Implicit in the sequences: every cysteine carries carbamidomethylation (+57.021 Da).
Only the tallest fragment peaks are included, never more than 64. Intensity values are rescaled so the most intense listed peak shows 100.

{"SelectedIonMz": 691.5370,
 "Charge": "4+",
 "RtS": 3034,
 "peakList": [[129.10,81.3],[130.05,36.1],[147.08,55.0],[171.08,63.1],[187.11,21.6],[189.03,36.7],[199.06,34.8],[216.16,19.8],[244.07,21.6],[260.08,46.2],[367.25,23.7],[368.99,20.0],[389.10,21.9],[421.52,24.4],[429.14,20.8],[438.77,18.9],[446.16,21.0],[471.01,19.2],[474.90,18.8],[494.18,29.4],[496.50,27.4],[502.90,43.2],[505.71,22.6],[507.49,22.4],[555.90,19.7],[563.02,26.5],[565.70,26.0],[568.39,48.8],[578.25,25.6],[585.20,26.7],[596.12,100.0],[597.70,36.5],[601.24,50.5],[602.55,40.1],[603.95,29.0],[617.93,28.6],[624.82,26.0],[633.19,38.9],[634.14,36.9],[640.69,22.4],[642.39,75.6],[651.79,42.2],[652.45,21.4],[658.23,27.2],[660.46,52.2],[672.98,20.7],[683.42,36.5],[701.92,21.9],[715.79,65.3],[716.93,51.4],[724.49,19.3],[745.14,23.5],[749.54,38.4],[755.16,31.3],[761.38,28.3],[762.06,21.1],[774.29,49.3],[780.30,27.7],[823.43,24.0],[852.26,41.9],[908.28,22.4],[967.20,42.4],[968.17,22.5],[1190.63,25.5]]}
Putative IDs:
1. ESEGDSKTEGS(ph)EQEGENEKDEEIK [75%]
2. ESEGDSKT(ph)EGSEQEGENEKDEEIK [10%]
3. ES(ph)EGDSKTEGSEQEGENEKDEEIK [5%]
4. ESEGDS(ph)KTEGSEQEGENEKDEEIK [5%]
The site of the modification is ambiguous.
Protein's organism: Saccharomyces cerevisiae
Neutral mass: 2762.119 Da
Peak labels (best match): {"y1-H2O": 129.10, "y1": 147.08, "a2": 189.03, "y2": 260.08, "b7^2+": 367.25, "y3": 389.10, "y8^2+": 502.90, "y15^3+": 601.24, "y5": 633.19, "y11^2+": 660.46, "y12^2+": 724.49, "y19^3+ or b20^3+": 749.54, "y6": 761.38, "y14-H3PO4^2+": 823.43, "y10": 1190.63}

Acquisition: Material from Saccharomyces cerevisiae was analysed. Proteolysis: trypsin. MS/MS acquired on Orbitrap Fusion Lumos. Fragment masses are of low resolution, good to about 0.5 m/z.